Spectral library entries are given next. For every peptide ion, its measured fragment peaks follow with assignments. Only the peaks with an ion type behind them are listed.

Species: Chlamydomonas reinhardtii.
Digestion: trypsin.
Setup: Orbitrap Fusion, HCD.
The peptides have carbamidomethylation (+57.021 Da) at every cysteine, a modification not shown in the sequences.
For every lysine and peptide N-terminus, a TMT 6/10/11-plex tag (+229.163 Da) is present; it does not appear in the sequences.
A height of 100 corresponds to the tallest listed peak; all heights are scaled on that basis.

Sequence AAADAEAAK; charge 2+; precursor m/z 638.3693
[975.533, 49%][y8] [904.497, 33%][y7] [900.466, 28%][b8] [833.456, 27%][y6] [829.429, 41%][b7]
[801.432, 3%][a7] [758.390, 50%][b6] [718.431, 85%][y5] [647.394, 22%][y4] [558.309, 100%][b4]
[518.350, 43%][y3] [447.314, 26%][y2] [443.282, 22%][b3] [415.288, 6%][a3] [376.276, 36%][y1]
[372.245, 33%][b2] [344.252, 10%][a2] [301.207, 37%][b1] [273.213, 17%][a1] [230.170, 71%][tag ion]
Reliability: 0.99

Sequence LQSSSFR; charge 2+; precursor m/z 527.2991
[879.477, 29%][b6] [861.471, 11%][b6-H2O] [851.488, 20%][a6] [732.413, 89%][b5] [714.402, 33%][b5-H2O]
[711.345, 54%][y6] [704.419, 16%][a5] [694.323, 9%][y6-NH3] [693.333, 5%][y6-H2O] [645.380, 43%][b4]
[627.370, 12%][b4-H2O] [617.386, 8%][a4] [583.287, 24%][y5] [566.259, 4%][y5-NH3] [565.272, 2%][y5-H2O]
[558.347, 26%][b3] [540.334, 4%][b3-H2O] [530.351, 6%][a3] [518.296, 55%][precursor-H2O^2+] [496.252, 10%][y4]
[479.221, 4%][y4-NH3] [471.315, 35%][b2] [443.322, 4%][a2] [409.222, 7%][y3] [392.194, 12%][y3-NH3]
[343.255, 47%][b1] [322.188, 11%][y2] [315.260, 28%][a1] [305.159, 33%][y2-NH3] [235.109, 6%][internal SF]
[230.171, 74%][tag ion] [207.113, 9%][internal SF-CO] [175.120, 100%][y1] [158.093, 36%][y1-NH3] [157.108, 3%][y1-H2O]
[120.081, 58%][imm(F)] [112.087, 11%][imm(R-NH3)]
Reliability: 0.99